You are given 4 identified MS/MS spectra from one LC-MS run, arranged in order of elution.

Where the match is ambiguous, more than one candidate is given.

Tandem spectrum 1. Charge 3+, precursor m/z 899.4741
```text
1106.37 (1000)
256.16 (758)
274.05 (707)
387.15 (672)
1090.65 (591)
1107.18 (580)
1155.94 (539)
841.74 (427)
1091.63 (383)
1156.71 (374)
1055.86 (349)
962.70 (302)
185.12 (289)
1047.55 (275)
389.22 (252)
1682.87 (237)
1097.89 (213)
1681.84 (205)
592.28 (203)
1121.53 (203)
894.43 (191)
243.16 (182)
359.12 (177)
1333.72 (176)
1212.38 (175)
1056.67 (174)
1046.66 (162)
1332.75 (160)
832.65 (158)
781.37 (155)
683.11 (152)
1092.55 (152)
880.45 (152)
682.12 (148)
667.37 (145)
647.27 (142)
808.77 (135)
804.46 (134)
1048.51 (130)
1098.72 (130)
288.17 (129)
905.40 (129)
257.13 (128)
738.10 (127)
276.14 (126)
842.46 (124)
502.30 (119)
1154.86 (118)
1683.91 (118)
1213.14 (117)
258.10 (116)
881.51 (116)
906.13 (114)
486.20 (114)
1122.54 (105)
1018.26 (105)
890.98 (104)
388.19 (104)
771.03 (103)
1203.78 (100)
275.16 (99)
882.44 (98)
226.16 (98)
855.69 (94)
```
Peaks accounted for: 276.14 y2 +EK | 389.22 y3 +L | 502.30 y4 +I | 880.45 y7 +TNY | 1090.65 y9 +PI | 1332.75 y12 +GGK | 667.37 y12 2+ | 1681.84 y15 +PHD | 841.74 y15 2+ | 905.40 y16 2+ +K | 962.70 y17 2+ +N | 1055.86 y18 2+ +W | 1106.37 y19 2+ +T | 1155.94 y20 2+ +V | 771.03 y20 3+ | 1212.38 y21 2+ +L | 808.77 y21 3+ | 274.05 b3 +DSA | 387.15 b4 +L | 486.20 b5 +V | 683.11 b12 2+ | 1154.86 b21 2+ | 647.27 y5-H2O | 1046.66 y18-H2O 2+ | 256.16 b3-H2O | 359.12 a4 | 388.19 b4 isotope | 1091.63 y9 isotope | 1682.87 y15 isotope
Proposed sequence: DSALVTWNKPHDGGKPITNYILEK - 99%
Modifications: none | Calculated monoisotopic mass: 2695.3970 Da | Species: Homo sapiens | Precursor neutral mass: 2695.400 Da

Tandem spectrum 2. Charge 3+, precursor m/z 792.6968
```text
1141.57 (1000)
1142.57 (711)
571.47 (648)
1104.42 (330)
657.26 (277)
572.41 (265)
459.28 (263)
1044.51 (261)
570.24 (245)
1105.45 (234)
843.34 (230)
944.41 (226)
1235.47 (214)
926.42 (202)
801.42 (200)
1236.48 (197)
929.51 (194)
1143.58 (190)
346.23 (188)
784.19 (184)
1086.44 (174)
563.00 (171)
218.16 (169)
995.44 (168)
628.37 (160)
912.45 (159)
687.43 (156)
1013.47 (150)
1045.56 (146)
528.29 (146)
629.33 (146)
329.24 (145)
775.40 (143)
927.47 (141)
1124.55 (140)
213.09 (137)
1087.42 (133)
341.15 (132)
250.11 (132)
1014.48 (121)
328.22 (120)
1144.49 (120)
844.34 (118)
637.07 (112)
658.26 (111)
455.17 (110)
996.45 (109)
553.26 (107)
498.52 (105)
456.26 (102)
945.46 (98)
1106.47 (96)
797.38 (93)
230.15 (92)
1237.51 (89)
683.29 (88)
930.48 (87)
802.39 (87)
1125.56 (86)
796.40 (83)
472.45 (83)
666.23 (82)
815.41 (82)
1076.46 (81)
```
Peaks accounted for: 218.16 y2 +AK | 346.23 y3 +Q | 459.28 y4 +I | 230.15 y4 2+ | 572.41 y5 +I | 687.43 y6 +D | 801.42 y7 +N | 929.51 y8 +Q | 1044.51 y9 +D | 1141.57 y10 +P | 571.47 y10 2+ | 637.07 y11 2+ +M | 528.29 b4 | 657.26 b5 +E | 843.34 b6 +W | 944.41 b7 +T | 1104.42 b8 +C(+57.02) | 1235.47 b9 +M | 328.22 y3-H2O | 912.45 y8-NH3 | 1124.55 y10-NH3 | 926.42 b7-H2O | 1086.44 b8-H2O | 250.11 a2 | 815.41 a6 | 1076.46 a8 | 329.24 b5 2+ or y3-NH3 | 658.26 b5 isotope | 802.39 y7 isotope | 844.34 b6 isotope | 927.47 b7-H2O isotope | 930.48 y8 isotope | 945.46 b7 isotope | 1045.56 y9 isotope | 1105.45 b8 isotope | 1125.56 y10-NH3 isotope | 1142.57 y10 isotope | 1236.48 b9 isotope
Proposed sequence: NYLHEWTC(+57.02)MPDQNDIIQAK - 99%
Modifications: carbamidomethylation on C8 | Calculated monoisotopic mass: 2375.0675 Da | Species: Homo sapiens | Precursor neutral mass: 2375.069 Da

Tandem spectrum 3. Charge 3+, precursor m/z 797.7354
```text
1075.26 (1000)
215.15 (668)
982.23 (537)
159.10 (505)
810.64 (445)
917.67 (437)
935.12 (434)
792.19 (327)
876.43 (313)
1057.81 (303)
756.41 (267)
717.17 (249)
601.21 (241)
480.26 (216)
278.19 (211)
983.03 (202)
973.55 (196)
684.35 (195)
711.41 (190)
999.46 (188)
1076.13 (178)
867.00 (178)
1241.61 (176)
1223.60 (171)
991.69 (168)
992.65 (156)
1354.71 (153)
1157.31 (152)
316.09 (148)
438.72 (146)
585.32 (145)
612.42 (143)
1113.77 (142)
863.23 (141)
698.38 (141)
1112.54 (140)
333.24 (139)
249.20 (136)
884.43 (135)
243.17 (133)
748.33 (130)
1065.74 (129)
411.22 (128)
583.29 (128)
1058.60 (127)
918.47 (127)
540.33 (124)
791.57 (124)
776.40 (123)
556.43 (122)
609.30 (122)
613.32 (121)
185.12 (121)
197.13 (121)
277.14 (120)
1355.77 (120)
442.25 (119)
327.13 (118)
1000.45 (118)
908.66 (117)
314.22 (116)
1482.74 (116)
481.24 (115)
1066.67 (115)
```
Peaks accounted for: 333.24 y3 +GEK | 480.26 y4 +F | 609.30 y5 +E | 756.41 y6 +F | 884.43 y7 +K | 999.46 y8 +D | 1112.54 y9 +I | 1241.61 y10 +E | 1354.71 y11 +L | 1482.74 y12 +Q | 810.64 y13 2+ +H | 867.00 y14 2+ +L | 917.67 y15 2+ +T | 982.23 y16 2+ +E | 1075.26 y17 2+ +W | 717.17 y17 3+ | 243.17 b2 +EL | 316.09 y3-NH3 | 908.66 y15-H2O 2+ | 411.22 b3-H2O | 215.15 a2 | 612.42 y10-H2O 2+ or y15 3+ | 159.10 imm. W | 1000.45 y8 isotope | 1355.77 y11 isotope
Proposed sequence: ELWETLHQLEIDKFEFGEK - 99%
Modifications: none | Calculated monoisotopic mass: 2390.1794 Da | Species: Homo sapiens | Precursor neutral mass: 2390.184 Da

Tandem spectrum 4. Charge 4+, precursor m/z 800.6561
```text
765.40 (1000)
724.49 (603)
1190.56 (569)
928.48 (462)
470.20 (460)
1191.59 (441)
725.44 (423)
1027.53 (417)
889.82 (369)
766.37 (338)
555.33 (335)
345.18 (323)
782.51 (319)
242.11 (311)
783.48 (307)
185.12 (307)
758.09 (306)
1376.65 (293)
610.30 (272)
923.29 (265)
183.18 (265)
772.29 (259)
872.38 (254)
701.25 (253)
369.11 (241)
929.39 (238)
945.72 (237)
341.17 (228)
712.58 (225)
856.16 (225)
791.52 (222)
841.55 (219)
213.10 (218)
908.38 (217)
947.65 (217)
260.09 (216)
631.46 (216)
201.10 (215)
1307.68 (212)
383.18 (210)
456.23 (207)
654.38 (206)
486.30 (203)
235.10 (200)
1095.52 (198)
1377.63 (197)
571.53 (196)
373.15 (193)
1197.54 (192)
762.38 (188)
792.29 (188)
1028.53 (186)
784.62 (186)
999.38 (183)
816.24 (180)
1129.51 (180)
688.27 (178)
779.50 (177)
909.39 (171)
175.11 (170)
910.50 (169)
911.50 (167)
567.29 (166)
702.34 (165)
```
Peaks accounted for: 765.40 y6 | 383.18 y6 2+ | 928.48 y7 +Y | 1027.53 y8 +V | 1190.56 y9 +Y | 1376.65 y11 +SV | 945.72 y16 2+ | 213.10 b2 +DP | 341.17 b3 +Q | 470.20 b4 +E | 567.29 b5 +P | 1197.54 b10 | 758.09 b13 2+ +IFG | 856.16 b15 2+ +PV | 185.12 a2 | 766.37 y6 isotope | 929.39 y7 isotope | 1028.53 y8 isotope | 1191.59 y9 isotope | 1377.63 y11 isotope
Proposed sequence: DPQEPIMKEEIFGPVLSVYVYPDDKYK - 99%
Modifications: none | Calculated monoisotopic mass: 3198.5835 Da | Species: Homo sapiens | Precursor neutral mass: 3198.595 Da

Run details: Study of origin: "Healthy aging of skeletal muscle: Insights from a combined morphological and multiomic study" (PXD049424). The sample was sourced from Homo sapiens. Sample conditions: material: skeletal muscle biopsy; clinical group: healthy (no neuromuscular disorder); extract: whole tissue protein lysate, tryptic digest. Cleavage enzyme: trypsin. Precursors were fragmented using HCD; instrument: Orbitrap Fusion Lumos. Fragment tolerance: 0.5 m/z.